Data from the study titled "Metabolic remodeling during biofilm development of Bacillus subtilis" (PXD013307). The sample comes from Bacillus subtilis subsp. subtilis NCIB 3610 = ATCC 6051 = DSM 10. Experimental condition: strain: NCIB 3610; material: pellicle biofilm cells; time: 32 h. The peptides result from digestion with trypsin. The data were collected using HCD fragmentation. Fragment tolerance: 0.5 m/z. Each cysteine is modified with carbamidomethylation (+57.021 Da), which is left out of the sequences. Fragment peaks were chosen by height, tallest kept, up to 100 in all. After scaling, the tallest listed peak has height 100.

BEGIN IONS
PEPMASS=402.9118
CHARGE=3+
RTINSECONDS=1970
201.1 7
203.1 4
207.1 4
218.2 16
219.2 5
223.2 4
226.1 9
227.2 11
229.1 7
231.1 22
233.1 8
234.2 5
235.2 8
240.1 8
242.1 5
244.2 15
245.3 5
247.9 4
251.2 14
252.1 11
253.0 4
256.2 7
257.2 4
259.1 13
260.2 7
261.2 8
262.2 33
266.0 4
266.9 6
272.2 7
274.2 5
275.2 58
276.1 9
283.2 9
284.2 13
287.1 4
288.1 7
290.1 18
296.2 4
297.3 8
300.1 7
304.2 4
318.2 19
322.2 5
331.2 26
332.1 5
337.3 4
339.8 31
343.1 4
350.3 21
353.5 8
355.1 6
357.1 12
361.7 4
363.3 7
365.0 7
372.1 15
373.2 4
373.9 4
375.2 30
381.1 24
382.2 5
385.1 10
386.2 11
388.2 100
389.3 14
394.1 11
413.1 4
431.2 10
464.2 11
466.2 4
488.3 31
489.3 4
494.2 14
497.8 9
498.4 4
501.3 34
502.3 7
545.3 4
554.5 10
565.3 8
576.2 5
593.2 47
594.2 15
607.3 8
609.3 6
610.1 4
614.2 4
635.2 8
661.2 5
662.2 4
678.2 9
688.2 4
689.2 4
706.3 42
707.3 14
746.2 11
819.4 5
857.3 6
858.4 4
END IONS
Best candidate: VLHNELILGAK
Conf.: 99%
PTMs: none
Explained intensity: 38%
Bond coverage: 9 of 10
Source protein: Putative S-adenosyl-L-methionine-dependent methyltransferase YktD (yktD, Q45500)
Protein positions: 95-105
Organism: Bacillus subtilis
Precursor neutral mass: 1205.714 Da
Labelled peaks: 218.2 -> y2+ | 275.2 -> y3+ | 388.2 -> y4+ | 501.3 -> y5+ | 251.2 -> y5++ | 372.1 -> y7++ | 497.8 -> y9++ | 554.5 -> y10++ | 350.3 -> b3+ | 464.2 -> b4+ | 593.2 -> b5+ | 297.3 -> b5++ | 706.3 -> b6+ | 819.4 -> b7+ | 322.2 -> a3+ | 389.3 -> y4+ isotope | 502.3 -> y5+ isotope | 594.2 -> b5+ isotope | 707.3 -> b6+ isotope